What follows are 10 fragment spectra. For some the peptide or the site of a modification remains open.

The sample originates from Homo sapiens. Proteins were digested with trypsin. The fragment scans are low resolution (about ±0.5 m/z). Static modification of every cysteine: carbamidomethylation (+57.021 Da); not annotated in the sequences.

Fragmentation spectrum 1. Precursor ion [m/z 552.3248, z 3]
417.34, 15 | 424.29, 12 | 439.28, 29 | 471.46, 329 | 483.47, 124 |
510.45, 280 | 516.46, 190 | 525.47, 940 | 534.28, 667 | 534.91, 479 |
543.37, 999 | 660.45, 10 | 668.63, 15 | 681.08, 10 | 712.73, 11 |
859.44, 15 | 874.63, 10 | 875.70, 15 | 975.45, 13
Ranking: {"IKQLRSESIGGTPIR": "60%"}
Precursor neutral mass: 1653.953 Da
Ion assignments: 471.46 (b8 2+) | 483.47 (b4) | 543.37 (y5)

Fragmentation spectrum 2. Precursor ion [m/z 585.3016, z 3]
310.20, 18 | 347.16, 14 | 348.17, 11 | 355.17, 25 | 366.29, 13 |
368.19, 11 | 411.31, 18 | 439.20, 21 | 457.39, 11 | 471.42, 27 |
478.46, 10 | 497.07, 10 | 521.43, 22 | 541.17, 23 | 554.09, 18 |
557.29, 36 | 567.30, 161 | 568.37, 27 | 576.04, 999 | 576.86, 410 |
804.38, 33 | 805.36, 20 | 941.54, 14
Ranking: {"FQLTSDEMSLLRGTR": "60%"}
Precursor neutral mass: 1752.883 Da
Ion assignments: 355.17 (y9 3+) | 471.42 (y4-H2O) | 567.30 (b10-H2O 2+)

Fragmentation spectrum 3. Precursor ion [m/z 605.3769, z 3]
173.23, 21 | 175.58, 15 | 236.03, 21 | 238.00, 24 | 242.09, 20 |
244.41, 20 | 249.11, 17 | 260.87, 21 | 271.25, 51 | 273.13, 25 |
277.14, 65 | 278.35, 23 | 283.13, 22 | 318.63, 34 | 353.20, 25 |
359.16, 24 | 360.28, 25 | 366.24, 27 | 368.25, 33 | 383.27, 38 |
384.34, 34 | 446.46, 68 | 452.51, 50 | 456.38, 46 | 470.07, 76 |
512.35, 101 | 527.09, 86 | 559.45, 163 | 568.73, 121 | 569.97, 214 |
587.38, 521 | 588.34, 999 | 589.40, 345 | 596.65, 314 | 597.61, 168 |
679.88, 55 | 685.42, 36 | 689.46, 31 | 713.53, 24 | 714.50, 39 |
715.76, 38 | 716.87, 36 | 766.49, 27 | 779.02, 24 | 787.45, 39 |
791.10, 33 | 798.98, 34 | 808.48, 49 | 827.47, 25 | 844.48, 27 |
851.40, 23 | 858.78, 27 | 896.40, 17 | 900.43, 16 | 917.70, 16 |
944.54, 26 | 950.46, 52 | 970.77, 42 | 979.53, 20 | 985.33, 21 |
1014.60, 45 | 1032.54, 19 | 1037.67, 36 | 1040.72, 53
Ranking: {"LKLIPLGVFTGLSNLTK": "90%"}
Calculated monoisotopic mass: 1813.1077 Da; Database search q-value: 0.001; Taxon: Homo sapiens; Precursor neutral mass: 1813.109 Da; Residues whose order the peaks leave open: L1-K2, L3-L6, G7-K17
Ion assignments: 242.09 (b2) | 568.73 (y11 2+) | 714.50 (y7-H2O)

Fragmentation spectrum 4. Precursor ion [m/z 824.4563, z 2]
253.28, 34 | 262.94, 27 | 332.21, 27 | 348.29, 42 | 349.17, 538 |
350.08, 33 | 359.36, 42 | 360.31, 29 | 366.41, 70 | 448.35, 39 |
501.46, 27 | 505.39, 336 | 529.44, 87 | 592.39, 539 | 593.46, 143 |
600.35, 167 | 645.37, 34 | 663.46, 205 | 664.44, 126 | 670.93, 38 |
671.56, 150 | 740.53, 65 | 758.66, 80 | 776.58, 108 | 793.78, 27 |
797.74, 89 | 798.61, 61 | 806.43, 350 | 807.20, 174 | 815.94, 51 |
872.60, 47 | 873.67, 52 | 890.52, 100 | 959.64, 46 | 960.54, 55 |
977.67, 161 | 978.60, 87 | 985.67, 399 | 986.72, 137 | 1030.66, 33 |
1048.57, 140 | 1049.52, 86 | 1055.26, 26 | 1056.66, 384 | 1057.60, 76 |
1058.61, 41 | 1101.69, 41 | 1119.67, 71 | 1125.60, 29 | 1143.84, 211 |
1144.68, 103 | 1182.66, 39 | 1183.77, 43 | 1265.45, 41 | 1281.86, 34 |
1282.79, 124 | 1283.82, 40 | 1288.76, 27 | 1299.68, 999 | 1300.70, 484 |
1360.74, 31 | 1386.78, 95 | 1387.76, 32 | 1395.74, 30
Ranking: {"VTVIFAGSPNITVSSR": "90%"}
Calculated monoisotopic mass: 1646.8992 Da; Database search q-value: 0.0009; Taxon: Homo sapiens; Precursor neutral mass: 1646.898 Da; Residues whose order the peaks leave open: V1-G7, N10-T12, S15-R16
Ion assignments: 332.21 (y3-NH3) | 349.17 (y3) | 350.08 (y3 iso1) | 448.35 (y4) | 645.37 (y6-NH3) | 776.58 (y7) | 872.60 (b9) | 873.67 (y8) | 960.54 (y9) | 1182.66 (b12-H2O) | 1183.77 (b12-NH3) | 1281.86 (b13-H2O) | 1282.79 (b13-NH3) | 1283.82 (b13-NH3 iso1) | 1299.68 (b13) | 1300.70 (b13 iso1) | 1386.78 (b14) | 1387.76 (b14 iso1)

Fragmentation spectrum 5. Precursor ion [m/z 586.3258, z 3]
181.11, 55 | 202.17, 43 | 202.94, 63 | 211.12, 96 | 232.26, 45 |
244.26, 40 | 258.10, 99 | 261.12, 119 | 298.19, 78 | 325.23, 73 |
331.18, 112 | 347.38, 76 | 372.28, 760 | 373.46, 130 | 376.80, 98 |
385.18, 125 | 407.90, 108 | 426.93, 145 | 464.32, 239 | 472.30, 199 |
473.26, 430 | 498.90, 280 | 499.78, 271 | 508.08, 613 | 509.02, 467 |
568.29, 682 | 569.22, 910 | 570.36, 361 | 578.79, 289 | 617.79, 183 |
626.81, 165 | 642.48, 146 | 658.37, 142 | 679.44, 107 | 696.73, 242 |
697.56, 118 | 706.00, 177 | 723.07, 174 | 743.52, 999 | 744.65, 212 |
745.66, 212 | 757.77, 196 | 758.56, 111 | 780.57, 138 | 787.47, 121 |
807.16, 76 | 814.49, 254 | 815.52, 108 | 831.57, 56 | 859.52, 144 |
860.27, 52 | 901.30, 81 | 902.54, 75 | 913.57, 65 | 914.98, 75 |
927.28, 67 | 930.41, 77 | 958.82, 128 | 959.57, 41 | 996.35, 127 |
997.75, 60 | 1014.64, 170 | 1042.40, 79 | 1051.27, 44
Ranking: {"SGLDVMPNISDVLLRK": "50%", "IHFPLATYAPVISAEK": "25%"}
The fragments do not clearly separate these candidates.
Precursor neutral mass: 1755.956 Da
Ion assignments (best match): 258.10 (b3) | 372.28 (y6 2+) | 407.90 (b8 2+) | 464.32 (b9 2+) | 472.30 (b5 or y8 2+) | 498.90 (b10-H2O 2+) | 508.08 (b10 2+) | 743.52 (y6) | 744.65 (y6 iso1) | 807.16 (y14 2+) | 814.49 (b8) | 815.52 (b8 iso1) | 1014.64 (b10)

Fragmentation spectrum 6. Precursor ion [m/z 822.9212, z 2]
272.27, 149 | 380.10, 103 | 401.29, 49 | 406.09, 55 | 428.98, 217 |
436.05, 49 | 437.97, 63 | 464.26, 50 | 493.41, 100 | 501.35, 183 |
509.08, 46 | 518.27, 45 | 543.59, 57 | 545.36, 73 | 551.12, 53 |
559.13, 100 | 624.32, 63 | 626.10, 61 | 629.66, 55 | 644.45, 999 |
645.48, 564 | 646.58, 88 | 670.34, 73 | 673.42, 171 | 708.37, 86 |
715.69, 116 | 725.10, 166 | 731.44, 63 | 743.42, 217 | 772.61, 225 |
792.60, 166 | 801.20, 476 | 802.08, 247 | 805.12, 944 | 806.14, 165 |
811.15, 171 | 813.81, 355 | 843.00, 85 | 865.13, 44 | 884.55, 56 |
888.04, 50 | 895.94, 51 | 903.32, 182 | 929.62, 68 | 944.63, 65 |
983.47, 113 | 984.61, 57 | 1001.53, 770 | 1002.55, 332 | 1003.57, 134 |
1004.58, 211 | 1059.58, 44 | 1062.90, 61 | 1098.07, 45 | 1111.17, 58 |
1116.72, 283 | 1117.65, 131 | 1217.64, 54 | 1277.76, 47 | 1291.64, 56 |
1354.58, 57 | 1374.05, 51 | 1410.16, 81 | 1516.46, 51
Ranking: {"M[Oxidation]GRAGPRSTADTRPR": "95%"}
Calculated monoisotopic mass: 1643.8274 Da; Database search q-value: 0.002; Taxon: Homo sapiens; Precursor neutral mass: 1643.828 Da; Residues whose order the peaks leave open: M1-P6, S8-T9, P14-R15
Ion assignments: 272.27 (y2) | 501.35 (b10 2+) | 559.13 (b11 2+) | 644.45 (y5) | 715.69 (y6) | 813.81 (prec-H2O 2+) | 903.32 (y8) | 983.47 (b10-H2O) | 1001.53 (b10) | 1002.55 (b10 iso1) | 1059.58 (y9) | 1116.72 (b11) | 1117.65 (b11 iso1) | 1217.64 (b12)

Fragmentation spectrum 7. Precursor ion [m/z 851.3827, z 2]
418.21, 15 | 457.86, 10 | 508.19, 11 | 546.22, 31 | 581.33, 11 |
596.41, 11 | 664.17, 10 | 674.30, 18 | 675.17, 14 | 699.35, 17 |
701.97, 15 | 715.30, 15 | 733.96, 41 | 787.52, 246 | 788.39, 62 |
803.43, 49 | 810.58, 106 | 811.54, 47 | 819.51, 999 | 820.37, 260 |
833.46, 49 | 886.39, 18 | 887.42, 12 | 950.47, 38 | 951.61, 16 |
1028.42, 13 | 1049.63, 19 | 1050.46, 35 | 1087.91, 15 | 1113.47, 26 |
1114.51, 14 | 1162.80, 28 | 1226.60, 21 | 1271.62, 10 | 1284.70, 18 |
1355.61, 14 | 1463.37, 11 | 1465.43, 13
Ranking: {"M[Oxidation]AQELYM[Oxidation]EQKNER": "90%"}
Calculated monoisotopic mass: 1700.7498 Da; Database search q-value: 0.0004; Taxon: Homo sapiens; Precursor neutral mass: 1700.751 Da; Residues whose order the peaks leave open: M1-E4, N11-R13
Ion assignments: 418.21 (y3) | 546.22 (y4) | 803.43 (y6) | 950.47 (y7) | 951.61 (y7 iso1) | 1028.42 (b8) | 1113.47 (y8) | 1114.51 (y8 iso1) | 1226.60 (y9)

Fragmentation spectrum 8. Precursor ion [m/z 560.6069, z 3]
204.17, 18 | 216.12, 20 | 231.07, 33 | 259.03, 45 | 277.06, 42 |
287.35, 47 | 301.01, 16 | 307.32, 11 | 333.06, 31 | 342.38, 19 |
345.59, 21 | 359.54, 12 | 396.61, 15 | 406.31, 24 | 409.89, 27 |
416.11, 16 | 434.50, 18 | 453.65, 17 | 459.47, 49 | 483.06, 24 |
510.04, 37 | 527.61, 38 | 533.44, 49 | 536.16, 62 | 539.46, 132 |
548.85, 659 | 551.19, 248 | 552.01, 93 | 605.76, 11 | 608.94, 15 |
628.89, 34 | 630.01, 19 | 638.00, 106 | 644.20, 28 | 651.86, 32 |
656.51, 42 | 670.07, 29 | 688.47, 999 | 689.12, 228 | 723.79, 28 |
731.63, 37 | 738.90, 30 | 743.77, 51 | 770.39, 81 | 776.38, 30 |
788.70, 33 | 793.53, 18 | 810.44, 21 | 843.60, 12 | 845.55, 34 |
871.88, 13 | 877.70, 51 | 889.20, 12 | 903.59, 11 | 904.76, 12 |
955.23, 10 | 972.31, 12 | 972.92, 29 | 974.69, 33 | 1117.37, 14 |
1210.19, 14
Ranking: {"DVAKSTSSESGGVSSPGK": "90%"}
Calculated monoisotopic mass: 1678.8010 Da; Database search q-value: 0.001; Taxon: Homo sapiens; Precursor neutral mass: 1678.799 Da; Residues whose order the peaks leave open: D1-T6, E9-S10, G11-P16, G17-K18
Ion assignments: 539.46 (y12 2+) | 638.00 (b14-H2O 2+) | 688.47 (y8) | 689.12 (y15-H2O 2+ or b7) | 738.90 (b16 2+) | 776.38 (b8)

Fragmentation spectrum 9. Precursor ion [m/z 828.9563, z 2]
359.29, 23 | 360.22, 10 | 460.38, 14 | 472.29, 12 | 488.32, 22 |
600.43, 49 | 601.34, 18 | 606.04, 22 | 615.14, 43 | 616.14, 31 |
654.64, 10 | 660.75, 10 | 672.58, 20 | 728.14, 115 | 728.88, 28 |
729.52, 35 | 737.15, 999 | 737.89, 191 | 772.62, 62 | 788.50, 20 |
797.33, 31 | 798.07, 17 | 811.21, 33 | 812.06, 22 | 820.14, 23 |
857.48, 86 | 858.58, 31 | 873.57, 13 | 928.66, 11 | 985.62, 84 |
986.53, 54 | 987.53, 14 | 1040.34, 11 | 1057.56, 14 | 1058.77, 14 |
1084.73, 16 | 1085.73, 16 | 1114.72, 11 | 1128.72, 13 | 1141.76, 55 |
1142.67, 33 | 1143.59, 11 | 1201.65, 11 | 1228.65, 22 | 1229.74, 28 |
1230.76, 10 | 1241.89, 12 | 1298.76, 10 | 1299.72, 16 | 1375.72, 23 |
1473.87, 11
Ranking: {"LAPFSGVKQEQLSPR": "99%"}
Calculated monoisotopic mass: 1655.8995 Da; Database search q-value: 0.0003; Taxon: Homo sapiens; Precursor neutral mass: 1655.898 Da; Residues whose order the peaks leave open: L1-A2, G6-V7, Q11-L12, S13-R15
Ion assignments: 359.29 (y3) | 488.32 (a5) | 600.43 (y5) | 601.34 (y5 iso1) | 606.04 (y11-H2O 2+) | 615.14 (y11 2+) | 728.14 (y13-H2O 2+) | 729.52 (y6) | 737.15 (y13 2+) | 820.14 (prec-H2O 2+) | 857.48 (y7) | 858.58 (y7 iso1) | 985.62 (y8) | 986.53 (y8 iso1) | 1141.76 (y10) | 1142.67 (y10 iso1) | 1228.65 (y11) | 1298.76 (b12) | 1375.72 (y12)

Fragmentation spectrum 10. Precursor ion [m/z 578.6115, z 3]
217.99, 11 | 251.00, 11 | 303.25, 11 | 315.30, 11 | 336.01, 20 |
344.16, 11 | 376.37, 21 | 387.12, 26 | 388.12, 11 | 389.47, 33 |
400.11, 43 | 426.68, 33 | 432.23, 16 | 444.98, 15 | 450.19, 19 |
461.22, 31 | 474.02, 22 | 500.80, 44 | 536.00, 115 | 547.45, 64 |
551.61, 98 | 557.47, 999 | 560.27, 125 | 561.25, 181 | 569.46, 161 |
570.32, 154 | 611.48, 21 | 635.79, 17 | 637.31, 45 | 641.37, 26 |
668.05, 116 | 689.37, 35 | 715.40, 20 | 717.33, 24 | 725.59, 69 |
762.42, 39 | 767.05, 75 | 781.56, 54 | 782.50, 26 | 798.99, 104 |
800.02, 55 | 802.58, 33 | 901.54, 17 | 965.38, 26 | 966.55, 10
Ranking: {"HM[Oxidation]DLKQM[Oxidation]ELDTAAAK": "99%"}
Calculated monoisotopic mass: 1732.8124 Da; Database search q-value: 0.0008; Taxon: Homo sapiens; Precursor neutral mass: 1732.813 Da; Residues whose order the peaks leave open: M7-E8, L9-D10, T11-K15
Ion assignments: 400.11 (b3) | 461.22 (y5) | 547.45 (y10 2+) | 611.48 (y11 2+) | 637.31 (b10 2+) | 641.37 (b5) | 668.05 (y12 2+) | 689.37 (y7) | 725.59 (y13 2+) | 798.99 (y14 2+) | 965.38 (y9) | 966.55 (y9 iso1)